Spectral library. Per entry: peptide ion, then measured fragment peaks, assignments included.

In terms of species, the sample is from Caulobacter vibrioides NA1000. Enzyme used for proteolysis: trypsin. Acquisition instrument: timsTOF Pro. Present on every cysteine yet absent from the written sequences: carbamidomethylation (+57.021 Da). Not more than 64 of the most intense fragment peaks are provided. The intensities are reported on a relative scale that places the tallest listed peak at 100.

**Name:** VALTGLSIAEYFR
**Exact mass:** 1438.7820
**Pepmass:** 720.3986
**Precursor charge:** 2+
"mz","I(rel)","Ion"
"239.175","6",""
"254.149","7",""
"272.158","12",""
"284.197","9","b3"
"286.174","3","int. ALT"
"305.161","3","y2-NH3"
"322.189","6","y2"
"325.187","7",""
"326.209","3",""
"341.180","6",""
"341.218","5",""
"341.228","4",""
"343.195","7","int. ALTG"
"357.249","7","a4"
"367.237","6","b4-H2O"
"385.245","17","b4"
"414.274","8","a5"
"424.255","7","b5-H2O"
"428.289","3",""
"442.265","16","b5"
"454.266","3",""
"456.280","9",""
"472.277","4",""
"485.251","21","y3"
"493.281","4",""
"507.300","3",""
"509.336","6",""
"510.331","5",""
"511.288","7",""
"525.304","7",""
"527.357","11","a6"
"536.335","7",""
"543.312","2",""
"555.350","12","b6"
"567.349","3",""
"606.359","8",""
"614.293","30","y4"
"624.371","10","b7-H2O"
"626.339","6","y11-H2O++"
"626.846","6","y11-H2O++ isotope"
"635.350","6","y11++"
"638.395","3",""
"642.381","6","b7"
"653.347","3",""
"661.862","4","y12-H2O++"
"685.329","71","y5"
"737.453","4","b8-H2O"
"798.414","48","y6"
"885.446","100","y7"
"897.522","3",""
"935.443","3",""
"998.533","30","y8"
"1011.601","3",""
"1037.541","2","y9-H2O"
"1038.545","4",""
"1055.552","69","y9"
"1138.585","3",""
"1138.593","4","y10-H2O"
"1156.603","65","y10"
"1167.595","4",""
"1269.688","12","y11"
"1340.723","4","y12"
"1403.764","7",""
"1421.782","16",""
Probability: 99%

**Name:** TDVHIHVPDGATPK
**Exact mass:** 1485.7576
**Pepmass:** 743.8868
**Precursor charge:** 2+
"mz","I(rel)","Ion"
"213.087","6","int. PD"
"220.106","5",""
"244.166","13","y2"
"345.218","9","y3"
"346.214","6",""
"351.222","13",""
"388.207","8","int. HIH"
"397.167","5",""
"425.213","6","a4"
"426.210","9",""
"442.188","9",""
"442.722","7",""
"453.208","69","b4"
"455.265","8","y5-H2O"
"473.271","17","y5"
"474.287","9",""
"487.274","8","int. VHIH"
"516.289","8",""
"532.266","6",""
"532.727","6",""
"536.274","5",""
"538.295","17","a5"
"548.285","5","b5-H2O"
"563.733","5",""
"566.291","100","b5"
"570.290","6","y6-H2O"
"572.275","13",""
"586.341","8",""
"599.311","8",""
"613.306","5","b12-H2O++"
"618.344","5",""
"622.300","5","b12++"
"627.343","6","y12-NH3++"
"660.312","8",""
"667.335","14","y7-H2O"
"675.355","5","a6"
"679.334","5",""
"685.351","66","y7"
"685.354","59",""
"703.319","9",""
"703.346","63","b6"
"704.800","5",""
"712.819","5",""
"721.815","11",""
"725.868","7",""
"774.423","34","a7"
"784.418","37","y8"
"802.419","71","b7"
"864.935","12",""
"921.479","60","y9"
"921.500","16",""
"922.447","5",""
"924.492","10",""
"945.485","6",""
"1014.492","5","b9"
"1034.564","24","y10"
"1072.516","5",""
"1114.543","8",""
"1171.623","74","y11"
"1201.590","6",""
"1243.617","11","b12"
"1270.685","93","y12"
"1468.756","59",""
"1488.767","56",""
Probability: 99%

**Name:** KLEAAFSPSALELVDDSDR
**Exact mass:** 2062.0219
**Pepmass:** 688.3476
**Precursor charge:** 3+
"mz","I(rel)","Ion"
"310.174","2",""
"353.217","2","b3-H2O"
"371.230","2","b3"
"377.179","6","y3"
"492.208","10","y4"
"498.259","7","int. PSALE"
"513.297","3","b5"
"513.310","4",""
"534.291","2",""
"549.303","2","b11-H2O++"
"557.776","2","y10-H2O++"
"567.298","3",""
"584.380","2",""
"585.285","3",""
"595.340","2",""
"607.231","45","y5"
"611.336","3",""
"613.329","4",""
"615.811","4",""
"622.831","7","b12++"
"660.370","4","b6"
"679.879","3",""
"706.301","54","y6"
"715.848","2",""
"728.916","2","b14++"
"729.391","3","b7-H2O"
"736.422","2",""
"736.436","2",""
"747.404","15","b7"
"783.907","3",""
"802.386","2","y15-H2O++"
"807.467","2",""
"819.384","34","y7"
"820.408","2",""
"862.416","2",""
"883.461","2",""
"883.964","4",""
"904.518","14",""
"913.475","7",""
"913.478","7","b9-H2O"
"930.424","2","y8-H2O"
"931.501","3","b9"
"948.427","24","y8"
"984.517","20","b10-H2O"
"1002.528","26","b10"
"1002.532","6",""
"1035.526","2",""
"1061.516","9","y9"
"1115.608","18","b11"
"1133.591","5",""
"1216.654","2","a12"
"1244.647","6",""
"1244.654","15","b12"
"1316.641","6","y12"
"1340.704","2","b13-NH3"
"1358.750","5",""
"1453.740","5",""
"1677.841","2",""
"1694.873","7",""
"1766.905","5",""
"1852.948","100",""
"1861.948","3",""
"1966.032","15",""
"2048.079","4",""
Probability: 99%

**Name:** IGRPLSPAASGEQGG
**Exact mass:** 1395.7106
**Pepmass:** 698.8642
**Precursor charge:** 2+
"mz","I(rel)","Ion"
"244.091","28","y3-NH3"
"274.104","10","int. SGE"
"280.095","9",""
"309.119","11",""
"327.129","9",""
"327.210","20","b3"
"328.146","9",""
"373.132","16","y4-NH3"
"379.243","9",""
"402.155","13",""
"418.759","9",""
"423.252","10","b9-H2O++"
"432.258","29","b9++"
"459.760","12",""
"462.678","11",""
"475.776","14","b10++"
"495.790","9",""
"503.262","11",""
"504.286","34","b11++"
"512.223","29",""
"517.189","10","y6-NH3"
"525.296","10",""
"530.222","10",""
"534.216","23","y6"
"537.347","29","b5"
"547.788","11",""
"552.200","8",""
"564.391","9",""
"577.317","22",""
"577.823","23",""
"583.825","11",""
"587.235","10","y7-H2O"
"600.297","10",""
"606.376","30","b6-H2O"
"618.829","16",""
"623.771","12",""
"624.385","60","b6"
"632.841","9","b13++"
"639.339","13",""
"641.290","42",""
"643.832","10",""
"659.826","9",""
"661.364","10",""
"680.858","19",""
"681.830","8",""
"689.780","9",""
"704.640","9",""
"750.420","9",""
"750.467","9",""
"755.364","8",""
"773.351","29","y9"
"792.474","20","b8"
"835.516","21","a9"
"859.747","12",""
"861.494","12",""
"863.510","60","b9"
"866.516","10",""
"950.538","45","b10"
"951.350","8",""
"1007.555","31","b11"
"1135.604","62",""
"1136.590","15","b12"
"1321.688","28","b14"
"1396.727","100","parent"
Probability: 99%